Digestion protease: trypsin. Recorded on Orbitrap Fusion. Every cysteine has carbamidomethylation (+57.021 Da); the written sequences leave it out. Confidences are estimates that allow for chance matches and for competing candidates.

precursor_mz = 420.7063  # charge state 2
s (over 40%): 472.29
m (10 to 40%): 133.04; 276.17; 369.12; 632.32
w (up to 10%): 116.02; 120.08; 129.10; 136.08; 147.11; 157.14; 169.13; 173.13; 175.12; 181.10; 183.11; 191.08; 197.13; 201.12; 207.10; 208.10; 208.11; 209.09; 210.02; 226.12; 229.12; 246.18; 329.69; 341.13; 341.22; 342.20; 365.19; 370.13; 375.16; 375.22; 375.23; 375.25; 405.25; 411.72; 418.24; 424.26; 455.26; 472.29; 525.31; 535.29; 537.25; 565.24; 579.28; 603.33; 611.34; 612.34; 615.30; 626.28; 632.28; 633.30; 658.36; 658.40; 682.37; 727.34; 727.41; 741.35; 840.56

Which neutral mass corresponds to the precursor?
M = (m/z − 1.00728) × 2 = 839.398 Da.

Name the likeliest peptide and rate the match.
{"(pyro)-QPCPVTR": "99%"}

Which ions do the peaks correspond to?
472.29 (y4+) | 369.12 (b3+) | 276.17 (y2+) | 632.32 (y5+) | 133.04 (imm. C(cam)) | 209.09 (b2+) | 175.12 (y1+) | 375.23 (y3+) | 181.10 (a2+) | 169.13 (int. PV-CO) | 197.13 (int. PV) | 455.26 (y4-NH3+) | 615.30 (y5-NH3+) | 201.12 (int. VT) | 183.11 (int. VT-H2O) | 537.25 (a5+) | 191.08 (b2-H2O+) | 173.13 (int. VT-CO) | 565.24 (b5+) | 341.13 (a3+) | 365.19 (y6++)

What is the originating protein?
Glyceraldehyde-3-phosphate dehydrogenase (GAPDHS, H2QG30, Pan troglodytes), residues 19 to 25.

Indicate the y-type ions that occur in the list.
y1, y2, y3, y4, y5 and y6.

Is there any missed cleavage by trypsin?
No.